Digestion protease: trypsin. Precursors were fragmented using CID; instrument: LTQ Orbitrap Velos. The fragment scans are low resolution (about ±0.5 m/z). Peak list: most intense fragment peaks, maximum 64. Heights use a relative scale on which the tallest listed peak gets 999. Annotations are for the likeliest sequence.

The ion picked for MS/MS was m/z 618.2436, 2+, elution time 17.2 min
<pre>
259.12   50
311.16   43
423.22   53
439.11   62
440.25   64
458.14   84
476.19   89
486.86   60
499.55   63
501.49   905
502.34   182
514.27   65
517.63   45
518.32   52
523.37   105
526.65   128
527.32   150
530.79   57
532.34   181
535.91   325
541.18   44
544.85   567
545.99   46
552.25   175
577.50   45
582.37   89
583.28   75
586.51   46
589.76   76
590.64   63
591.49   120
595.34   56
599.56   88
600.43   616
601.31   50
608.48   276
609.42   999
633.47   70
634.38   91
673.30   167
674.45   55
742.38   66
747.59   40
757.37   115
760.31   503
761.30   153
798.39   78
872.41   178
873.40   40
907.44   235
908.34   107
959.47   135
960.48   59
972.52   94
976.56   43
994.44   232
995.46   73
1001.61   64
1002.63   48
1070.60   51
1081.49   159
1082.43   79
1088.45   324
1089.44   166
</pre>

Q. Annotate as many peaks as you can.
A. y2-H2O 259.12, b4-H2O 311.16, b5-H2O 458.14, b5 476.19, y10-H2O++ 532.34, b11++ 544.85, y11++ 589.76, parent-H2O++ 609.42, y6 673.30, y6 isotope 674.45, y7-H2O 742.38, b8 757.37, y7 760.31, y7 isotope 761.30, b9 872.41, b9 isotope 873.40, y8 907.44, y8 isotope 908.34, b10 959.47, b10 isotope 960.48, y9 994.44, y9 isotope 995.46, b11-H2O 1070.60, y10 1081.49, y10 isotope 1082.43, b11 1088.45, b11 isotope 1089.44

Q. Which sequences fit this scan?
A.
1. GPSSFSGHDSEE, almost certain